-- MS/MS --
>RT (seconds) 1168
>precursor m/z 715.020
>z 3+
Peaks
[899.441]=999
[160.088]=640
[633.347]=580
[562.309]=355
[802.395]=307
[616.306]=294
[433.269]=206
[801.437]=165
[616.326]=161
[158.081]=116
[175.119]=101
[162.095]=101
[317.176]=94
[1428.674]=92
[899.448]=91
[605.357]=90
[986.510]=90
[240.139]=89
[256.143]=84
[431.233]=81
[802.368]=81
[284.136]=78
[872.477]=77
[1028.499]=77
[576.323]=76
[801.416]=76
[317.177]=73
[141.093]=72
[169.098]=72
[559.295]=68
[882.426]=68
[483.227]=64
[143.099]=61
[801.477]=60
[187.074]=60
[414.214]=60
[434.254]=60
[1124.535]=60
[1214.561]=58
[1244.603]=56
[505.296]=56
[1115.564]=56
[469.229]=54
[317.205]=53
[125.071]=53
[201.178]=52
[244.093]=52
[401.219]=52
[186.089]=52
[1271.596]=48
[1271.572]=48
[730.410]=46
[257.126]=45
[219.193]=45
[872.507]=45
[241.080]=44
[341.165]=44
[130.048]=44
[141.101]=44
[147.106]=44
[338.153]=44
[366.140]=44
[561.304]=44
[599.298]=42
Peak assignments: {"175.119": "y1", "431.233": "y3", "559.295": "y4", "616.326": "y5", "802.395": "y6", "899.448": "y7", "1028.499": "y8", "1214.561": "y10", "1271.572": "y11", "433.269": "b1", "562.309": "b2", "633.347": "b3", "730.410": "b4", "801.437": "b5", "872.477": "b6", "986.510": "b8", "1115.564": "b9", "1244.603": "b10", "414.214": "y3-NH3", "599.298": "y5-NH3", "882.426": "y7-NH3", "605.357": "a3", "186.089": "internal AGG", "244.093": "internal GGE", "257.126": "internal AAGG"}
Best candidate: (itraq8)-QEAPAAGGEEPWGQQQR
Confidence: firm
Alternatives: none found
Mods: an iTRAQ 8-plex tag on the N-terminus
Intensity explained: 42%
Source protein: Protein HEXIM1 (Hexim1, Q8R409)
Protein positions: 127-143
Order not fixed by the main ion series: none

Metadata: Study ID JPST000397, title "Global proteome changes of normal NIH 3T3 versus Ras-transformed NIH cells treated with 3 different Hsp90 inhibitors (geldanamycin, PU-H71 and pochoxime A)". The sample analysed here came from Mus musculus. Experimental condition: material: cultured fibroblast cells; time: 24 h treatment; medium: DMEM with 10% fetal bovine serum; mixed in run: normal NIH-3T3 and Ras-transformed NIH-3T3 cells treated with vehicle (DMSO), geldanamycin, PU-H71 or pochoxime A. The proteins had been digested by trypsin. Spectrometer: TripleTOF 5600.